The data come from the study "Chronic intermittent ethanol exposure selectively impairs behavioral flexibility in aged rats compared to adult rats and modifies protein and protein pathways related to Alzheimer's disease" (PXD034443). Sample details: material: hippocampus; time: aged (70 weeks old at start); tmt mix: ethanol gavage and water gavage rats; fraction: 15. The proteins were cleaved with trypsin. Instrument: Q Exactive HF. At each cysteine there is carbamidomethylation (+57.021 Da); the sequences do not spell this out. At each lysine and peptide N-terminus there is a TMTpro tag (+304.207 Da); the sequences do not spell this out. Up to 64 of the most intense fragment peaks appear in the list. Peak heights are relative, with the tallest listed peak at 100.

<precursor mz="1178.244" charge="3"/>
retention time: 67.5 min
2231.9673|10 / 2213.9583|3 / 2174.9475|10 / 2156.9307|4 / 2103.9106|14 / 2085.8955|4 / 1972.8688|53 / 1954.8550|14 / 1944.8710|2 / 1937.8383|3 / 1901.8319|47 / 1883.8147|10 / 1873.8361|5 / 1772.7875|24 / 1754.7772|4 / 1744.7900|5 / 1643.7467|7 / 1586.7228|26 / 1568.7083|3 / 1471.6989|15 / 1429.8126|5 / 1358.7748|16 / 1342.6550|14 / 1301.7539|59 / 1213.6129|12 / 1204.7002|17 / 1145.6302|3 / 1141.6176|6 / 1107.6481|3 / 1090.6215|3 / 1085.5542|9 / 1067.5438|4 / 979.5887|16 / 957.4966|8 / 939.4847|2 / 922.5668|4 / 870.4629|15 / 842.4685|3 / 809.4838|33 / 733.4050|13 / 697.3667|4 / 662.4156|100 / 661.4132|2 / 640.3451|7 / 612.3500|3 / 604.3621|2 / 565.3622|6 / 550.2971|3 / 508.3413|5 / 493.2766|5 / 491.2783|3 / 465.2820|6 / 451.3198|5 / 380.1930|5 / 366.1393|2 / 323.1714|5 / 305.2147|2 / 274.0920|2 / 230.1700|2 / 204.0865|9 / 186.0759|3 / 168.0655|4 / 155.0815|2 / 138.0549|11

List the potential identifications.
GELEHSQQEEDGEEAMAGPPQGLFPGGK (confidence 0.99)

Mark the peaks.
y1+ 451.3198 | y2+ 508.3413 | y3+ 565.3622 | y4+ 662.4156 | y5+ 809.4838 | y6+ 922.5668 | y7+ 979.5887 | y8+ 1107.6481 | y9+ 1204.7002 | y10+ 1301.7539 | y11+ 1358.7748 | y12+ 1429.8126 | b2+ 491.2783 | b3+ 604.3621 | b4+ 733.4050 | b5+ 870.4629 | b6+ 957.4966 | b7+ 1085.5542 | b8+ 1213.6129 | b9+ 1342.6550 | b10+ 1471.6989 | b11+ 1586.7228 | b12+ 1643.7467 | b13+ 1772.7875 | b14+ 1901.8319 | b15+ 1972.8688 | b16+ 2103.9106 | b17+ 2174.9475 | b18+ 2231.9673 | y8-NH3+ 1090.6215 | b6-H2O+ 939.4847 | b7-H2O+ 1067.5438 | b11-H2O+ 1568.7083 | b13-H2O+ 1754.7772 | b14-H2O+ 1883.8147 | b15-H2O+ 1954.8550 | b16-H2O+ 2085.8955 | b17-H2O+ 2156.9307 | b18-H2O+ 2213.9583 | a5+ 842.4685 | a13+ 1744.7900 | a14+ 1873.8361 | a15+ 1944.8710 | int. GP 155.0815 | int. PPQ 323.1714 | int. LEH 380.1930 | int. PPQGL 493.2766 | int. PPQGLF 640.3451 | cleaved tag 305.2147

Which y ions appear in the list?
y1, y2, y3, y4, y5, y6, y7, y8, y9, y10, y11 and y12.

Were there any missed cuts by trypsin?
Zero missed sites.

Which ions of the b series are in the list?
b2, b3, b4, b5, b6, b7, b8, b9, b10, b11, b12, b13, b14, b15, b16, b17 and b18.

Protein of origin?
Chromogranin-A (Chga, P10354), residues 307 to 334.